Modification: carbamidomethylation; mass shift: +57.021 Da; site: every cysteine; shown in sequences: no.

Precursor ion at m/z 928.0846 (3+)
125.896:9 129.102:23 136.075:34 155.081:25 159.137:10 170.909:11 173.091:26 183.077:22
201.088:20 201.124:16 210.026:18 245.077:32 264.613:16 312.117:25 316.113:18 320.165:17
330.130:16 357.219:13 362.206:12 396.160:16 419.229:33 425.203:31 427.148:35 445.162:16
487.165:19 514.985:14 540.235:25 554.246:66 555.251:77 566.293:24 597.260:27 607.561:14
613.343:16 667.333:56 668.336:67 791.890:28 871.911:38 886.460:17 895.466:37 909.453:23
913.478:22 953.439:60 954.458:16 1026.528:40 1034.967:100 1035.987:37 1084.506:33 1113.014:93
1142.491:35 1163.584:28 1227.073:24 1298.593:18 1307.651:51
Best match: EAEDLGVYYCFQGSHVPYTFGGGTK, probability 99%
Molecular formula: C126H176N30O40S | Calculated monoisotopic mass: 2781.2381 Da | Error: -2.2 ppm | Residues whose order the peaks leave open: E1-A2, F11-Q12, G13-S14, V16-Y18, G22-K25
Peaks accounted for: 129.102: y1-H2O; 136.075: imm(Y); 173.091: a2; 183.077: b2-H2O; 201.088: b2; 245.077: internal-ED; 312.117: b3-H2O; 316.113: internal-AED; 330.130: b3; 362.206: y4; 419.229: y5; 427.148: b4-H2O; 445.162: b4; 487.165: internal-YYC; 540.235: b5-H2O; 566.293: y6; 597.260: b6-H2O; 667.333: y7; 791.890: y15++; 871.911: y16++; 909.453: y9-H2O; 953.439: y17++; 1026.528: y10; 1034.967: y18++; 1084.506: y19++; 1113.014: y20++; 1163.584: y11; 1227.073: y22++; 1307.651: y13

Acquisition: Enzymatic digestion was performed using trypsin. MS2 spectra: HCD, acquired on Orbitrap Fusion.